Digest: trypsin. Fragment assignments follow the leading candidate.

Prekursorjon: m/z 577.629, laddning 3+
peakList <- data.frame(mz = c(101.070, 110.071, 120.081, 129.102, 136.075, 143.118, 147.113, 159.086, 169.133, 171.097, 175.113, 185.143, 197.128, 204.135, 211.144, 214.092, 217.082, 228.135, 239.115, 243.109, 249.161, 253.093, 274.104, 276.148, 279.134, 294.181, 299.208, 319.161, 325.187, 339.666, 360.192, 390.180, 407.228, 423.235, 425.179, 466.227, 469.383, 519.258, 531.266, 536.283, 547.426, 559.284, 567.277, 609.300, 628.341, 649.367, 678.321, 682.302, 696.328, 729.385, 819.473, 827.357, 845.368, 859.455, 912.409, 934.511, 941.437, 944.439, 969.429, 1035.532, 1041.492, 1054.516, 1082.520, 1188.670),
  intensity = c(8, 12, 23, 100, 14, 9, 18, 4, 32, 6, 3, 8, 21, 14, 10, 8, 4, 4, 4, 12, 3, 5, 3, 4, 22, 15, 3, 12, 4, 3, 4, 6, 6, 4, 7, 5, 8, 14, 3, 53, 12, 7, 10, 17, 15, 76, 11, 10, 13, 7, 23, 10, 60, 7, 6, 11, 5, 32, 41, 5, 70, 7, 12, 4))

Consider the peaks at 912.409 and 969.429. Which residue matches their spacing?
The gap amounts to 57.020; the matching residue is glycine (G) at residue mass 57.021.

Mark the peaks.
  101.070 immonium Q
  110.071 immonium H
  120.081 immonium F
  129.102 y1-18
  147.113 y1
  274.104 internal DAS
  294.181 y2
  325.187 y5^2
  339.666 b7-18^2
  390.180 internal NQF
  423.235 b4
  425.179 internal ATHD
  519.258 y4-17
  536.283 y4
  609.300 b6
  649.367 y5
  678.321 b7-18
  696.328 b7
  819.473 y7
  912.409 b9
  941.437 a10
  969.429 b10
  1054.516 a11
  1082.520 b11

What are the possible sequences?
* IATHDASTN[+0.9840]GLINQFK (99%)

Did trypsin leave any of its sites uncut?
No.

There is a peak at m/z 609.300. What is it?
You are looking at b6 at m/z 609.300, which corresponds to the first 6 residues (IATHDA), charge 1+.